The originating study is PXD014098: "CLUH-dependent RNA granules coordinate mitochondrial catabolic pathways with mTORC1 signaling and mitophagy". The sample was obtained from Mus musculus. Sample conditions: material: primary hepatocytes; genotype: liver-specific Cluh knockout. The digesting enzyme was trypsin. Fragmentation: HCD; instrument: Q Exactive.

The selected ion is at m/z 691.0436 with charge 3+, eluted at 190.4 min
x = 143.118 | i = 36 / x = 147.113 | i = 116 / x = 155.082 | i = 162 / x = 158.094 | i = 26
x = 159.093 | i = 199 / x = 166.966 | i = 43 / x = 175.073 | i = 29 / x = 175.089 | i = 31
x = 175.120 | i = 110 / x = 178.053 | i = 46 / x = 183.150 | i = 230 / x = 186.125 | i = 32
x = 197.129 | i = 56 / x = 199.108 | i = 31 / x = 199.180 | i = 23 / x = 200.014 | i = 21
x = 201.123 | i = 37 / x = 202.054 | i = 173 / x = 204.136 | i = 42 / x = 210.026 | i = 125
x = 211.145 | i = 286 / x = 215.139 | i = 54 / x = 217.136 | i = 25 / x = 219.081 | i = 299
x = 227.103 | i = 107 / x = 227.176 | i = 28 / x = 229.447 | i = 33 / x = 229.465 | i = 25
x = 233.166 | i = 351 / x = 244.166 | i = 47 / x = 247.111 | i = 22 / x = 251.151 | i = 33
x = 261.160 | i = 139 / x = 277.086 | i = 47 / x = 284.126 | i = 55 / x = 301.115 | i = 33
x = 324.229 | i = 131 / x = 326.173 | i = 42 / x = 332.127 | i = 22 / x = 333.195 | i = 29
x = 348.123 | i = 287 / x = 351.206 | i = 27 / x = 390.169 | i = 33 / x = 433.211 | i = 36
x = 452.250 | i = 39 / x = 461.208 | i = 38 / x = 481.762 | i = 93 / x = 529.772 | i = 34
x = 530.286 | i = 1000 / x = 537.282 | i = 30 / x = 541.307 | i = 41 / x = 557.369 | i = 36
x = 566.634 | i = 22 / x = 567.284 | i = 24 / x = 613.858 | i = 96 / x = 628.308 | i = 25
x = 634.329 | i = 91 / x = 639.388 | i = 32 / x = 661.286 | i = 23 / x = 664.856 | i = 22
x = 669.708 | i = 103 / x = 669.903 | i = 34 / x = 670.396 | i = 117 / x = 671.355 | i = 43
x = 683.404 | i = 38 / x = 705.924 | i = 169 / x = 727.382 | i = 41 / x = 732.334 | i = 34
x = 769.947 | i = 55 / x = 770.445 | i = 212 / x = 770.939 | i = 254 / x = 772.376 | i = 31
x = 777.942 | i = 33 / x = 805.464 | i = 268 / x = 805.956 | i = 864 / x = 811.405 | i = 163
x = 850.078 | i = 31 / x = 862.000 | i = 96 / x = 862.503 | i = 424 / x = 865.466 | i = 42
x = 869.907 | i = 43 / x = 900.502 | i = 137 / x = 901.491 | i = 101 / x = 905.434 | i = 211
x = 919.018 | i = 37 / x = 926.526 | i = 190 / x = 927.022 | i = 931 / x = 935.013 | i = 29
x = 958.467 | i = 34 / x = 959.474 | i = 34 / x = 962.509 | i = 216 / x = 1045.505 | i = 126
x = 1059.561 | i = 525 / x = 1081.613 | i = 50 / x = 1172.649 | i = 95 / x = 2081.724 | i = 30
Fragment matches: 175.120 y1 +R; 900.502 y7; 613.858 y10^2 +GRI; 670.396 y11^2 +L; 705.924 y12^2 +A; 770.445 y13^2 +E; 805.956 y14^2 +A; 862.503 y15^2 +I; 927.022 y16^2 +E; 219.081 b2 +AM(+15.99); 348.123 b3 +E; 461.208 b4 +I; 661.286 b6 +AE; 732.334 b7 +A; 529.772 b10^2 +LGR; 158.094 y1-NH3; 155.082 b2-CH4SO; 284.126 b3-CH4SO; 433.211 a4; 669.708 prec-CH4SO^3; 390.169 internal M(+15.99)EI; 159.093 imm W
ID: AM(+15.99)EIAEALGRIPQ(+0.98)TVLWR
Confidence: 0.80
Alternative assignments: none
Precursor neutral mass: 2070.109 Da